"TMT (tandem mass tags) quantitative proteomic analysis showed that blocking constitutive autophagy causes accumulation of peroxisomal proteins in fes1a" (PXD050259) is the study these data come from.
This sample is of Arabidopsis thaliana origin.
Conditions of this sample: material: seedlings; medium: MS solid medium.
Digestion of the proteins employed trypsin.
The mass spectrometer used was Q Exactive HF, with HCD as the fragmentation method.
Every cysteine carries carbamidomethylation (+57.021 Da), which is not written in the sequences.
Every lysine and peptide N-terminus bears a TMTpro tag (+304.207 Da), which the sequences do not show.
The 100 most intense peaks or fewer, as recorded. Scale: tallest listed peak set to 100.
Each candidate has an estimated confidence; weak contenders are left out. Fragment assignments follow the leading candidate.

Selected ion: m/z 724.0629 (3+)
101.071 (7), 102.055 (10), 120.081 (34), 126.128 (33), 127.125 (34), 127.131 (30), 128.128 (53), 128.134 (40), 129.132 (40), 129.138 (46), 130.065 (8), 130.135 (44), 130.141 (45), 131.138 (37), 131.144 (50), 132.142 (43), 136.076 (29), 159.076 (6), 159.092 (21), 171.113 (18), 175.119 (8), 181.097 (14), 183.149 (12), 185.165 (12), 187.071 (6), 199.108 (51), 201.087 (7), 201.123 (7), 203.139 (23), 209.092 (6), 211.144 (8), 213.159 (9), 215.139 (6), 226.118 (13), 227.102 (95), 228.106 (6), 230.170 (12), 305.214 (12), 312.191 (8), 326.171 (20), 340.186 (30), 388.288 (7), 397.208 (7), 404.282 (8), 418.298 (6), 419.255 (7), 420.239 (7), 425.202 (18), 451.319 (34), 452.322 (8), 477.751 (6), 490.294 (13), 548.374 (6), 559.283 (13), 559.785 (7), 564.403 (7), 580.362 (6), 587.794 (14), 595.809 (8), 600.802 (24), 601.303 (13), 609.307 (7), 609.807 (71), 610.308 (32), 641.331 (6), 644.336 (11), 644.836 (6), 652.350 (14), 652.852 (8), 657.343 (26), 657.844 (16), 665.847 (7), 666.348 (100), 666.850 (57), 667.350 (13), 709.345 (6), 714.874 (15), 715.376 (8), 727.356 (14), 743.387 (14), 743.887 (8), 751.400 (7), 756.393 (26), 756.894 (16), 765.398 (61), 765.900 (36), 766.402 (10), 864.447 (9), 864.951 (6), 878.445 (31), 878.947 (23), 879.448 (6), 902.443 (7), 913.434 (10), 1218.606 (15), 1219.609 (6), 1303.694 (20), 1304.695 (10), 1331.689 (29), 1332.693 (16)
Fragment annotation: 666.348 = b8^2, 609.807 = b7^2, 765.398 = b10^2, 666.850 = b8^2 M+1, 128.128 = tag reporter, 131.144 = tag reporter, 129.138 = tag reporter, 130.141 = tag reporter, 130.135 = tag reporter, 132.142 = tag reporter, 129.132 = tag reporter, 128.134 = tag reporter, 131.138 = tag reporter, 765.900 = b10^2 M+1, 127.125 = tag reporter, 126.128 = tag reporter, 610.308 = b7^2 M+1, 878.445 = b12^2, 340.186 = internal PEL, 127.131 = tag reporter, 136.076 = Imm-Y, 1331.689 = b8, 657.343 = b8-18^2, 756.393 = b10-18^2, 600.802 = b7-18^2, 203.139 = y2, 878.947 = b12^2 M+1, 1303.694 = a8, 425.202 = internal PTPE, 1332.693 = b8 M+1, 756.894 = b10-18^2 M+1, 657.844 = b8-18^2 M+1, 714.874 = b9^2, 1218.606 = b7, 601.303 = b7-18^2 M+1, 559.283 = b6^2, 667.350 = b8^2 M+2, 305.214 = tag ion, 1304.695 = a8 M+1, 102.055 = Imm-E, 766.402 = b10^2 M+2, 715.376 = b9^2 M+1, 312.191 = internal TLP, 559.785 = b6^2 M+1, 879.448 = b12^2 M+2, 477.751 = b5^2, 1219.609 = b7 M+1
Top candidate: RENYSYTLPTPELVLA
Chance of being right: 0.99
Molecular formula: C93[13C]7H157N21[15N]2O30
Precursor mass error: +1.2 ppm
Share of listed intensity explained: 67%
Bonds covered: 8 of 15
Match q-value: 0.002
Stretches of unproven order: R1-S5, P11-E12, L13-V14, L15-A16